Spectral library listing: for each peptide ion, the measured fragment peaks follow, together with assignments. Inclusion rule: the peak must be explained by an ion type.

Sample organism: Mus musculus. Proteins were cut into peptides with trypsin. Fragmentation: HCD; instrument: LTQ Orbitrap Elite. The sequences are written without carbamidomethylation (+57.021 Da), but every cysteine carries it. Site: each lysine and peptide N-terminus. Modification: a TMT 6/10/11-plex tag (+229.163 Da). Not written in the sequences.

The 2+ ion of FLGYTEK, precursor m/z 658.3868
	136.076  4 [immonium Y]
	230.170  100 [tag ion]
	349.244  17 [a1]
	376.277  15 [y1]
	377.239  28 [b1]
	462.328  5 [a2]
	490.324  11 [b2]
	505.318  7 [y2]
	547.345  13 [b3]
	606.367  10 [y3]
	682.412  6 [a4]
	710.408  9 [b4]
	769.428  4 [y4]
	811.453  4 [b5]
	826.451  14 [y5]
	912.502  2 [a6]
	939.535  12 [y6]
	940.498  4 [b6]
Match probability: 0.99

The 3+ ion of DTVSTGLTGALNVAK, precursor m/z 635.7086
	159.076  11 [int(TG)]
	228.135  11 [int(LN)]
	230.114  9 [int(TGA)]
	230.170  99 [tag ion]
	376.276  74 [y1]
	446.246  14 [b2]
	447.312  100 [y2]
	545.310  25 [b3]
	546.385  27 [y3]
	614.334  8 [b4-18]
	632.344  18 [b4]
	643.402  11 [y4-17]
	660.426  35 [y4]
	715.386  10 [b5-18]
	733.393  17 [b5]
	772.407  11 [b6-18]
	790.416  79 [b6]
	875.505  12 [a7]
	903.494  25 [b7]
	1061.578  8 [b9]
	1132.602  11 [b10]
Match probability: 0.99

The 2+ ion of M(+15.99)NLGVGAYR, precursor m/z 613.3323
	136.076  18 [immonium Y]
	158.093  7 [y1-17]
	175.119  24 [y1]
	230.170  34 [tag ion]
	321.155  11 [y2-17]
	427.251  7 [b2-64]
	466.242  4 [y4]
	581.333  100 [precursor-64^2]
	597.358  19 [b4-64]
	622.336  9 [y6]
	696.427  5 [b5-64]
	735.418  5 [y7]
	753.447  19 [b6-64]
	824.484  13 [b7-64]
	849.453  15 [y8]
Match probability: 0.99